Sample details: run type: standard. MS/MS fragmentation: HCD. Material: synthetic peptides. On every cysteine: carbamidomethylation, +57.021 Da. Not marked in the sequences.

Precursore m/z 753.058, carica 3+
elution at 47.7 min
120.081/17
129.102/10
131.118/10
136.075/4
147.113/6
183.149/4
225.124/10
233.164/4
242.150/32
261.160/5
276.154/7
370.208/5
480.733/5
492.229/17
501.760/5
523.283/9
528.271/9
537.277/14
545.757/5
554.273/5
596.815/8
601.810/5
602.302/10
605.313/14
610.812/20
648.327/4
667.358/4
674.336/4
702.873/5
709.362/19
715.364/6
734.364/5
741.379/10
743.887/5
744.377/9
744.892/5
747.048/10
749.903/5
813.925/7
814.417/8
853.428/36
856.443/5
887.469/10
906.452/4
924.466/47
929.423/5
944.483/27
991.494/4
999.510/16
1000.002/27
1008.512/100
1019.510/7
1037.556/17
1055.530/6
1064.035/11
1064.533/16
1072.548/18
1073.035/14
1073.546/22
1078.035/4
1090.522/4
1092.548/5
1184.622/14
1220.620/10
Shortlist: {"IQQNFQRSAFLATFLSEEK": 0.99}
Modifications: none | Monoisotopic mass: 2256.1539 Da | Bonds covered: 15 of 18 | Measured neutral mass: 2256.152 Da
Peak identities: 120.08 -> F immonium, 129.10 -> y1-18, 147.11 -> y1, 225.12 -> b2-17, 233.16 -> int(FL-28), 242.15 -> b2, 261.16 -> int(FL), 276.15 -> y2, 370.21 -> b3, 492.23 -> y4, 501.76 -> b8(2+), 528.27 -> b9-18(2+), 537.28 -> b9(2+), 601.81 -> b10-18(2+), 602.30 -> b10-17(2+), 605.31 -> y5, 610.81 -> b10(2+), 667.36 -> b11(2+), 702.87 -> b12(2+), 715.36 -> y18(3+), 734.36 -> y6-18, 744.89 -> b13-17(2+), 747.05 -> precursor-18(3+), 749.90 -> y13(2+), 813.93 -> y14(2+), 853.43 -> y7, 887.47 -> y15(2+), 906.45 -> y8-18, 924.47 -> y8, 944.48 -> y16(2+), 999.51 -> y17-18(2+), 1000.00 -> y17-17(2+), 1008.51 -> y17(2+), 1037.56 -> y9, 1055.53 -> b9-18, 1064.04 -> y18-17(2+), 1064.53 -> y18-17(2+) 13C, 1072.55 -> y18(2+), 1073.55 -> b9, 1184.62 -> y10, 1220.62 -> b10